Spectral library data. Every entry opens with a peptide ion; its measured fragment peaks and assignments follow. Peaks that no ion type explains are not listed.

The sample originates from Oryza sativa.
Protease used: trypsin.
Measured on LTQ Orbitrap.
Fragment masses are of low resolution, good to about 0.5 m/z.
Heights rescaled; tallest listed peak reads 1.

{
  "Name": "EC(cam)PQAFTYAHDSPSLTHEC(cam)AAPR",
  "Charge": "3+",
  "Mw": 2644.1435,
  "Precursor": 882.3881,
  "peaks": [[420.8,0.114,"y7²⁺"],[568.2,0.303,"b5-H2O"],[620.0,0.187,"y11²⁺"],[663.4,0.558,"y12²⁺"],[715.2,0.103,"b6-H2O"],[789.6,0.404,"y14²⁺"],[906.4,0.192,"y16²⁺"],[941.5,0.138,"y8"],[957.0,0.435,"y17²⁺"],[1030.7,1.000,"y18²⁺"],[1066.4,0.435,"y19²⁺"],[1178.5,0.724,"y21²⁺ or b21-H2O²⁺"],[1238.6,0.114,"y11"],[1325.6,0.102,"y12"]]
}
Match confidence: 0.99

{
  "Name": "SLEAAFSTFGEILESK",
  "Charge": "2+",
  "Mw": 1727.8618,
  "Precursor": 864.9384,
  "peaks": [[363.2,0.329,"y3"],[454.0,0.225,"b5-H2O"],[472.2,0.144,"b5"],[476.2,0.297,"y4"],[589.4,0.292,"y5"],[601.2,0.254,"b6-H2O"],[619.2,0.242,"b6"],[718.3,0.109,"y6"],[764.8,0.165,"y14²⁺"],[775.3,1.000,"y7"],[776.2,0.336,"y7 iso1"],[789.2,0.137,"b8-H2O"],[807.2,0.190,"b8"],[922.3,0.426,"y8"],[936.3,0.332,"b9-H2O"],[937.2,0.108,"b9-H2O iso1"],[954.2,0.322,"b9"],[1023.3,0.421,"y9"],[1024.4,0.175,"y9 iso1"],[1110.3,0.823,"y10"],[1111.4,0.331,"y10 iso1"],[1235.4,0.150,"b12-H2O"],[1236.3,0.134,"b12-H2O iso1"],[1253.3,0.505,"b12"],[1257.4,0.709,"y11"],[1258.4,0.248,"y11 iso1"],[1328.7,0.251,"y12"],[1366.4,0.711,"b13"],[1367.4,0.333,"b13 iso1"]]
}
Match confidence: 0.99

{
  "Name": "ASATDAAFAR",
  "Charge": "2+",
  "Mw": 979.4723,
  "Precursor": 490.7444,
  "peaks": [[159.1,0.015,"b2"],[175.2,0.036,"y1"],[246.3,0.043,"y2"],[331.1,0.060,"b4"],[393.2,0.146,"y3"],[411.7,0.069,"y8²⁺"],[428.2,0.043,"b5-H2O"],[446.3,0.102,"b5 or y4-H2O"],[464.3,0.162,"y4"],[481.7,1.000,"p-H2O²⁺"],[499.1,0.033,"b6-H2O"],[517.1,0.047,"b6"],[535.4,0.133,"y5"],[570.1,0.035,"b7-H2O"],[588.1,0.068,"b7"],[650.4,0.257,"y6"],[751.4,0.182,"y7"],[806.3,0.033,"b9"],[822.3,0.127,"y8"]]
}
Match confidence: 0.99

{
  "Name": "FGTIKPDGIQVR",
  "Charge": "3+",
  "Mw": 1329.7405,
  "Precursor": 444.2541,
  "peaks": [[175.4,0.211,"y1"],[274.3,0.467,"y2"],[393.2,0.234,"y7²⁺"],[402.4,1.000,"y3"],[403.4,0.226,"y3 iso1"],[408.9,0.217,"b8²⁺"],[456.5,0.860,"b9-H2O²⁺ or y8²⁺"],[513.6,0.618,"y9²⁺"],[564.1,0.741,"y10²⁺"],[784.5,0.248,"y7"],[798.5,0.272,"b8-H2O"]]
}
Match confidence: 0.99

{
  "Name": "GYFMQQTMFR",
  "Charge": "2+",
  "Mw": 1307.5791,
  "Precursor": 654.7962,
  "peaks": [[221.0,0.060,"b2"],[322.3,0.586,"y2"],[368.1,0.273,"b3"],[405.9,0.084,"y6²⁺"],[453.2,0.459,"y3"],[454.2,0.055,"y3 iso1"],[471.2,0.111,"a4 or y7²⁺"],[499.1,0.195,"b4"],[544.9,1.000,"y8²⁺"],[554.3,0.640,"y4"],[610.2,0.073,"b5-NH3"],[626.5,0.065,"y9²⁺"],[627.3,0.189,"b5"],[664.4,0.131,"y5-H2O"],[682.4,0.650,"y5"],[738.4,0.089,"b6-NH3"],[755.3,0.227,"b6"],[792.4,0.113,"y6-H2O"],[810.4,0.909,"y6"],[811.5,0.087,"y6 iso1"],[838.2,0.096,"b7-H2O"],[856.3,0.168,"b7"],[924.5,0.085,"y7-NH3"],[941.5,0.718,"y7"],[942.5,0.075,"y7 iso1"],[969.4,0.212,"b8-H2O"],[987.3,0.399,"b8"],[1088.5,0.154,"y8"],[1116.4,0.110,"b9-H2O"],[1134.3,0.259,"b9"],[1135.4,0.059,"b9 iso1"]]
}
Match confidence: 0.99